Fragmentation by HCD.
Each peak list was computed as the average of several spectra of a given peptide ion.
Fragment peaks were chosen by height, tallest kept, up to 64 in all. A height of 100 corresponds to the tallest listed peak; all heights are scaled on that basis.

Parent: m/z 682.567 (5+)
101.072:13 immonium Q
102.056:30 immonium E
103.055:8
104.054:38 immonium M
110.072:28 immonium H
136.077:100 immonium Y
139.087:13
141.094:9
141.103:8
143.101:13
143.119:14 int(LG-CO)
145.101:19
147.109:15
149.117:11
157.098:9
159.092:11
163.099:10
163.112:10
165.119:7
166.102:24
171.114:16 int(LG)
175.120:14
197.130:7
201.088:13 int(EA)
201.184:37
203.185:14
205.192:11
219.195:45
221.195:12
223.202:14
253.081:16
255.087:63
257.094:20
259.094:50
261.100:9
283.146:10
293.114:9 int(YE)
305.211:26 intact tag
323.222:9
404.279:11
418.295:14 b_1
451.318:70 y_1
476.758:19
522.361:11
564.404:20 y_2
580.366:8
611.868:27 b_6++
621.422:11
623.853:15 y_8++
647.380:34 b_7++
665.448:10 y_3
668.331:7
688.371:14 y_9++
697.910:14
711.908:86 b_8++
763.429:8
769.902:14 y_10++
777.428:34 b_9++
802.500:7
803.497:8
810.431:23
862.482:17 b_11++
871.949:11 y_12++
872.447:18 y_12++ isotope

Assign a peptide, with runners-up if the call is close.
{"(+304.21)-IK(+304.21)GEGEAEMLGFYEAMQNHTIK(+304.21)": "99%"}

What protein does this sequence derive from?
Uncharacterized protein YbiB (ybiB, P30177), residues 51 to 72.

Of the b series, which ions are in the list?
b1, b6, b7, b8, b9 and b11.

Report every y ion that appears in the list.
y1, y2, y3, y8, y9, y10 and y12.